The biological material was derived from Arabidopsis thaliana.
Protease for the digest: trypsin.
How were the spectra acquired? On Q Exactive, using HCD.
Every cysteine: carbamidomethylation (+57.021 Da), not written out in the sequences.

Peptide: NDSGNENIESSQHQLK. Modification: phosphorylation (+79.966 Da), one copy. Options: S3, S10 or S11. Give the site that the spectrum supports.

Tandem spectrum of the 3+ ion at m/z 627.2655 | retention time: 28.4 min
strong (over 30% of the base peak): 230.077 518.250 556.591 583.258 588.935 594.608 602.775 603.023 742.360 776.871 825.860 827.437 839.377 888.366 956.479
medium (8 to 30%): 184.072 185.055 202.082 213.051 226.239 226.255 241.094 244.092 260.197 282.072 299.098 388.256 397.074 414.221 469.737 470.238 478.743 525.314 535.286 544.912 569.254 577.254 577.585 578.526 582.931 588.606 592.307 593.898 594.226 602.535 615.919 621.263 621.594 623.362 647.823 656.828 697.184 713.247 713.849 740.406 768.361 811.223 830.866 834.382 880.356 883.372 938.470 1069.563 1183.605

The location is S3: NDS(ph)GNENIESSQHQLK. Take y13^2 at 742.360, y7 at 827.437 and y8 at 956.479: this evidence fits S3 and not S10. There is a fit between y13^2 at 742.360, y7 at 827.437 and y8 at 956.479 and S3, and none between y13^2 at 742.360, y7 at 827.437 and y8 at 956.479 and S11.

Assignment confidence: 99%
Peak identities:
ion	m/z
y2	260.197
y3	388.256
y4	525.314
y6	740.406
y7	827.437
y7^2	414.221
y8	956.479
y8^2	478.743
y9	1069.563
y9^2	535.286
y10	1183.605
y10^2	592.307
y11^2	656.828
y12^2	713.849
y13^2	742.360
y14^2	825.860
y15^2	883.372
b2	230.077
b3	397.074
b6	697.184
b7	811.223
y8-H2O	938.470
y8-H2O^2	469.737
y11-H2O^2	647.823
y14-H3PO4^2	776.871
y15-H3PO4^2	834.382
b2-NH3	213.051
b3-H3PO4	299.098
b7-H3PO4	713.247
a2	202.082
prec-H3PO4^3	594.608
prec-H2O^3	621.263
prec-NH3^3	621.594
internal-NE	244.092